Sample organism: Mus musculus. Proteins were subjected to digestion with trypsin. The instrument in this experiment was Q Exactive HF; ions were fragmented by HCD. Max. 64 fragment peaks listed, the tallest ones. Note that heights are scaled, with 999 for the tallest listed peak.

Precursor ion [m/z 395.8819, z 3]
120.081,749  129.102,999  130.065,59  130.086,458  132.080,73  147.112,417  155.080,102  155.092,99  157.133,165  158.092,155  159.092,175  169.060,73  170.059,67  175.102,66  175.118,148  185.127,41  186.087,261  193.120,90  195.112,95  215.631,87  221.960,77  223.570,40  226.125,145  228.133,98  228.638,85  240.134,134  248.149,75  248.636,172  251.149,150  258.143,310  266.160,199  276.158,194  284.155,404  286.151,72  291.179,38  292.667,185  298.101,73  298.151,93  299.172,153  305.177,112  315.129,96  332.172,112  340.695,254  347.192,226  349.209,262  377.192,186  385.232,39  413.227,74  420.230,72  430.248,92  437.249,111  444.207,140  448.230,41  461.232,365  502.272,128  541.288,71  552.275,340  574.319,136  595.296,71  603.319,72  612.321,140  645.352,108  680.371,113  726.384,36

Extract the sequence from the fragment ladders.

The neutral mass is 1184.624 Da for the 3+ precursor at m/z 395.8819.

y ladder (C-terminus first), start = water + proton (19.018):
y1 147.112: +128.094 = K
y2 276.158: +129.046 = E
y3 347.192: +71.034 = A
y4 461.232: +114.040 = N
y5 574.319: +113.087 = L/I
y6 645.352: +71.033 = A
The last y ion falls 540.28 short of MH+, which corresponds to a gap, left open

Take a proton (1.007) as the start and read the b series from the N-terminus:
b2 266.160: +265.153 = perhaps H + K (order unknown)
b3 413.227: +147.067 = F
b4 541.288: +128.061 = Q
b5 612.321: +71.033 = A

So far the sequence reads {265.153}FQALNAEK, with masses in place of the unread parts. Read L as L or I.

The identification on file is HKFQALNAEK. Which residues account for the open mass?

- HK: calculated 265.154, observed 265.153
Calculated mass 1184.630 Da; observed 1184.624 Da.

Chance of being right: 99%
Annotated peaks: {"imm(F)": 120.081, "y1-H2O+": 129.102, "y1-NH3+": 130.086, "y1+": 147.112, "b2-H2O+": 248.149, "y2-H2O+": 258.143, "b2+": 266.160, "y2+": 276.158, "b5-NH3++": 298.151, "int(ALN)": 299.172, "int(NAE)": 315.129, "y3+": 347.192, "a3+": 385.232, "b3+": 413.227, "b7++": 420.230, "y4-NH3+": 444.207, "y4+": 461.232, "b4+": 541.288, "y5+": 574.319, "b5-NH3+": 595.296, "b5+": 612.321, "y6+": 645.352}